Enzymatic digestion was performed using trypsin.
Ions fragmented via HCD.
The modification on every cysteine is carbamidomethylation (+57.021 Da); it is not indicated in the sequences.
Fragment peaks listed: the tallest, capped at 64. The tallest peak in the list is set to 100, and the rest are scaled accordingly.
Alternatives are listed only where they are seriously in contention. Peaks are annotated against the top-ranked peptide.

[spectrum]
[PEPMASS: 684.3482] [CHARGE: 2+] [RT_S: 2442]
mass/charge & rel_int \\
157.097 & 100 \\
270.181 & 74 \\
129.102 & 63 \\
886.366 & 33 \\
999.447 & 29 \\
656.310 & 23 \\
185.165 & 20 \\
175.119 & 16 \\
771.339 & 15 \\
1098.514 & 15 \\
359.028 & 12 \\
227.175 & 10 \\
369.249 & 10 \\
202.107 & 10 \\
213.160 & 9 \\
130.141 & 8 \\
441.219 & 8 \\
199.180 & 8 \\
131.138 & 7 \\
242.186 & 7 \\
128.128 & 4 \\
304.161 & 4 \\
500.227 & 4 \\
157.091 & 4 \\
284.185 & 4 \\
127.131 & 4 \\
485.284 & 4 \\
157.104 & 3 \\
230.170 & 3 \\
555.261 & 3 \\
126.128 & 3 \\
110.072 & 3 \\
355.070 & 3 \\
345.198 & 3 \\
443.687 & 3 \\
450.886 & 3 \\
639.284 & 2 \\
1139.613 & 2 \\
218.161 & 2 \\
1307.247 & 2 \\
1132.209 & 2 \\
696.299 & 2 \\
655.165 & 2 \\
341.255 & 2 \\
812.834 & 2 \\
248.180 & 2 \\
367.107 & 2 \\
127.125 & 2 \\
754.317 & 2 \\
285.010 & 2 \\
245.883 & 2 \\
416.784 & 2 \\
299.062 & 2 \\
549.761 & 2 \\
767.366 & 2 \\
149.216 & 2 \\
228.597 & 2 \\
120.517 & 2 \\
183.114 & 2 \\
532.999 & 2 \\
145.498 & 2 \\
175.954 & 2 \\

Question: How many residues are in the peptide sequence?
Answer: Its length is 11 residues.

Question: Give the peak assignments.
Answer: 175.119 y1, 304.161 y2, 441.219 y3, 555.261 y4, 656.310 y5, 771.339 y6, 886.366 y7, 443.687 y7^2, 999.447 y8, 500.227 y8^2, 1098.514 y9, 549.761 y9^2, 157.097 b1, 270.181 b2, 369.249 b3, 639.284 y5-17, 754.317 y6-17, 129.102 a1, 242.186 a2, 341.255 a3, 185.165 int(LV-28), 213.160 int(LV), 110.072 immonium H

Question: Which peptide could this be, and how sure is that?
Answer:
- (+43.01)-ILVLDDTNHER: 0.99

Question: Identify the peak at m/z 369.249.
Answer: You are looking at b3 at m/z 369.249, which corresponds to the first 3 residues (ILV), charge 1+.